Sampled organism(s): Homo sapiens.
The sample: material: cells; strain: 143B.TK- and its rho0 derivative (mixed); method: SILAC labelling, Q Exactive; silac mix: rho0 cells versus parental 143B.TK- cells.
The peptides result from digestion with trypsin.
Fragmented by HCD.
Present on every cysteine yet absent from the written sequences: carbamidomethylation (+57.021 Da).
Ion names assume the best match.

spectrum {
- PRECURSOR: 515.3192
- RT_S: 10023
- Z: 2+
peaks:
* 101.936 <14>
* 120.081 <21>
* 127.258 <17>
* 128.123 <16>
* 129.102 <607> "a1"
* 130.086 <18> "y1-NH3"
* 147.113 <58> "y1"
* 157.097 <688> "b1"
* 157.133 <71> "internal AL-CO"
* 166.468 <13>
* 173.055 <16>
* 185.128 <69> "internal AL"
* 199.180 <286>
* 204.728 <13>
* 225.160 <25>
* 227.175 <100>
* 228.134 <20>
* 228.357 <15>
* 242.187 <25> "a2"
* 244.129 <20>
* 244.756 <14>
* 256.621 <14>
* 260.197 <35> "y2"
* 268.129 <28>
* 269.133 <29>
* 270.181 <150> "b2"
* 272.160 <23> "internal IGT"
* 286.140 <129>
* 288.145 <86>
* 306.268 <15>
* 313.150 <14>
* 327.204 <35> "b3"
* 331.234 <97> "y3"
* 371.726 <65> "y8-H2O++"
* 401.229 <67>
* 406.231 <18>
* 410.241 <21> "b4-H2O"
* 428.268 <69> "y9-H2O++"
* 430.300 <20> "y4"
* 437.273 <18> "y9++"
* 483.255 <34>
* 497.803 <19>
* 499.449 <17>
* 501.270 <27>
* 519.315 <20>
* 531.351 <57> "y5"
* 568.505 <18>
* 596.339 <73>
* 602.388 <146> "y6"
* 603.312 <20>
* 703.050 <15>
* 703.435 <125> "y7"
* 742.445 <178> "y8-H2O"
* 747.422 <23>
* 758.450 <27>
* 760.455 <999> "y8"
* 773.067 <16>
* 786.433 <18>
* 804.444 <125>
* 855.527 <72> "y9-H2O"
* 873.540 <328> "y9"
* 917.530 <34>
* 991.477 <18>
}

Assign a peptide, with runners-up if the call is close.
* [+43.0058]-LIGTATVALK, probability 99%

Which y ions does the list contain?
y1, y2, y3, y4, y5, y6, y7, y8 and y9.